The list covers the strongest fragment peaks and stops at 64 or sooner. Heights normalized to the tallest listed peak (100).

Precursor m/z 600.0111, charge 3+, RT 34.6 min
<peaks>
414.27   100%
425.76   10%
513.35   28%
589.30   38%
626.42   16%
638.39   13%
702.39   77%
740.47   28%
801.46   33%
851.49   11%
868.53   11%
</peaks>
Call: KM[Oxidation]VDVLVEQNIVPGIK - secure
Modified residues: oxidation on M2
Chemical formula: C80H140N20O24S
Monoisotopic mass: 1797.0070 Da
Precursor error: +2.5 ppm
Explained intensity: 97%
Bonds covered: 8 of 15
Observed mass: 1797.011 Da
Stretches of unproven order: K1-V5, P13-K16
Matched peaks: 414.27 (y4), 702.39 (b6), 589.30 (b5), 801.46 (b7), 740.47 (y7), 513.35 (y5), 626.42 (y6), 638.39 (b6-CH4SO), 868.53 (y8), 851.49 (y8-NH3)

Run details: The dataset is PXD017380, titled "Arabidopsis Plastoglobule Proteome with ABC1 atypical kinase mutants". Species of origin: Arabidopsis thaliana. Experimental condition: strain: Col-0; time: 2.5 weeks growth; medium: soil, 16 hour photoperiod. Cleaved with trypsin. The measurements were made on Q Exactive.